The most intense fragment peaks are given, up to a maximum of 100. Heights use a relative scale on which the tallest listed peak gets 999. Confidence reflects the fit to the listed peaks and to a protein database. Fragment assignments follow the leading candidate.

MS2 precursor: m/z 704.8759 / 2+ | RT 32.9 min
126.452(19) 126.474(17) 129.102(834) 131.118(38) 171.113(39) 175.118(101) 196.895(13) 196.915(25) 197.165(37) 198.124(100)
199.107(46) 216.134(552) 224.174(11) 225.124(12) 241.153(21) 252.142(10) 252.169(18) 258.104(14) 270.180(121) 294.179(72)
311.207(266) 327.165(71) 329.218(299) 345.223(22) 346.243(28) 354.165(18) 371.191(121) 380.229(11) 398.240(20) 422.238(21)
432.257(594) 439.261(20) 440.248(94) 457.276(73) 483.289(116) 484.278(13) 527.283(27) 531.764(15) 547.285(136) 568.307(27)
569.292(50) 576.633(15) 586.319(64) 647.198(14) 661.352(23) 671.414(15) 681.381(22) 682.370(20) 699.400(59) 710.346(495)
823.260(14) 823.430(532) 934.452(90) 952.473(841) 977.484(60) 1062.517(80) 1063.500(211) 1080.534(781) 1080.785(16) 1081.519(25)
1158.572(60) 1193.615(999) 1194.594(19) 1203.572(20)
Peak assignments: 171.113 is internal GI | 175.118 is y1 | 198.124 is b2-H2O | 199.107 is b2-NH3 | 216.134 is b2 | 311.207 is b3-H2O | 329.218 is b3 | 345.223 is y3 | 371.191 is internal LQE | 432.257 is y4 | 439.261 is b4-H2O | 440.248 is b4-NH3 | 457.276 is b4 | 484.278 is internal LQEI | 531.764 is y9-H2O++ | 547.285 is y5 | 568.307 is b5-H2O | 569.292 is b5-NH3 | 586.319 is b5 | 661.352 is y11++ | 682.370 is b6-NH3 | 699.400 is b6 | 710.346 is y6 | 823.430 is y7 | 952.473 is y8 | 977.484 is b8 | 1062.517 is y9-H2O | 1063.500 is y9-NH3 | 1080.534 is y9 | 1193.615 is y10
Likeliest peptide: SKLQEIYDSGIR
Match probability: 0.99
Next best: n/a
Modifications: none
Monoisotopic mass: 1407.7358 Da
Precursor error: +1.0 ppm
Bond coverage: 10 of 11
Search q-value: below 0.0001
From protein: 5-oxoprolinase (SMACR_03136, A0A8S8ZXX1)
Measured neutral mass: 1407.737 Da

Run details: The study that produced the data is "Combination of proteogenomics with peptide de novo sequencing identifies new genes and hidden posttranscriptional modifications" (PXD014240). Origin (species): Sordaria macrospora. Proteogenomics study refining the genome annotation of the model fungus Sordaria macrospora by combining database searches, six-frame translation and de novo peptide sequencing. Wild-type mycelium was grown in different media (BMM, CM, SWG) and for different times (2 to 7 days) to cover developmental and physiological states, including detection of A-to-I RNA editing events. Sample details: strain: R19027 (wild type); genotype: wild type; genome: PRJNA391581; material: mycelium; time: 7 days; medium: BMM liquid medium; method: trypsin digestion, pH 8. Digestion enzyme: trypsin.